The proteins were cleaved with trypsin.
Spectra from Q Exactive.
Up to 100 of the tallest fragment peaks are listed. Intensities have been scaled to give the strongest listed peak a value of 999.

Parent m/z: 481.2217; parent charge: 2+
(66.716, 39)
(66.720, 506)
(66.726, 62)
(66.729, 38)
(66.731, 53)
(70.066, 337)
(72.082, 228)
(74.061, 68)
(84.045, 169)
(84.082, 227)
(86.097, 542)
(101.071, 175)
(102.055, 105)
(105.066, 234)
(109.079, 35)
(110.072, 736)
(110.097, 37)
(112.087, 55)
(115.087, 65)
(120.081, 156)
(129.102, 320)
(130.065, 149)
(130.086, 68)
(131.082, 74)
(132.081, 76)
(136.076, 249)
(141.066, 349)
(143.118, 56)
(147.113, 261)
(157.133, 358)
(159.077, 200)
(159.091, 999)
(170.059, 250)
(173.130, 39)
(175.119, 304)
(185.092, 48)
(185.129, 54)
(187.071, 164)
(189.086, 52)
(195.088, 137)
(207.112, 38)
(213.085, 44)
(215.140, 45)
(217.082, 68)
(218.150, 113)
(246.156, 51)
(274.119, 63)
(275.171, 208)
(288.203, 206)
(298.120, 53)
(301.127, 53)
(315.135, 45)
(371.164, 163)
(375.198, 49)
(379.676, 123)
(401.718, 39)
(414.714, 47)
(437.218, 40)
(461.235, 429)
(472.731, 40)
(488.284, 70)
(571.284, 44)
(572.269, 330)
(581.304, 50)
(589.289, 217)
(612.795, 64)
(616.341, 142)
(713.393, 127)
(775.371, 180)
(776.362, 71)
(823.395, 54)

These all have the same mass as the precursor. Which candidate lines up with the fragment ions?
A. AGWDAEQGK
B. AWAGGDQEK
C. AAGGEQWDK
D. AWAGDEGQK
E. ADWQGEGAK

Answer: E (ADWQGEGAK).

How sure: almost certain
Peak identities:
159.091	imm W
461.235	y5
572.269	y6-NH3
129.102	y1-H2O
147.113	y1
84.082	imm K-NH3
589.289	y6
275.171	y3
159.077	a2
775.371	y7
101.071	imm Q
84.045	imm E-H2O
187.071	b2
379.676	y7-NH3++
218.150	y2
102.055	imm E
130.086	y1-NH3
571.284	y6-H2O